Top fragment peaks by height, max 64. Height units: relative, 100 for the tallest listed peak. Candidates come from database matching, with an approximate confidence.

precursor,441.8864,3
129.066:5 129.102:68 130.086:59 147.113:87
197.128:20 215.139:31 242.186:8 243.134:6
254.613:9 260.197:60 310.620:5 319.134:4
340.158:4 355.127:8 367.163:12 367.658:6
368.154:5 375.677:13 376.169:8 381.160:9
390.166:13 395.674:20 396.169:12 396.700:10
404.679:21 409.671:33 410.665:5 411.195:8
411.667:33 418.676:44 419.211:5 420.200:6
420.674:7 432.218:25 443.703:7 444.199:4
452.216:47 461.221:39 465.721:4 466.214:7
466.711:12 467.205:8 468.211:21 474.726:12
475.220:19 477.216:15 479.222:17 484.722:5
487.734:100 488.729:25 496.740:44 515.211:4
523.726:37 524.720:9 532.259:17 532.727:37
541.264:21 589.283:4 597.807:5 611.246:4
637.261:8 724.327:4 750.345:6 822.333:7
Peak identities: 147.113: y1 +K, 260.197: y2 +I, 484.722: y8 2+, 541.264: y9 2+ +L, 597.807: y10 2+ +L, 243.134: b2 +EL, 129.102: y1-H2O, 130.086: y1-NH3, 242.186: y2-H2O, 532.259: y9-H2O 2+, 215.139: a2
Proposed peptide: ELLEQQGIDIK with a calcium ion in place of two protons (+37.947 Da) (unlocalised)
Estimated confidence: 0.90

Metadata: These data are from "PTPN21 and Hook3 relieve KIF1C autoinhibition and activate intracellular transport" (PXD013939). The specimen is from Homo sapiens. Conditions of this sample: material: purified recombinant KIF1C-GFP with PTPN21 FERM domain; treatment: PTPN21 FERM domain; salt: 150 mM NaCl. The protease here was trypsin. Instrument | Orbitrap Fusion.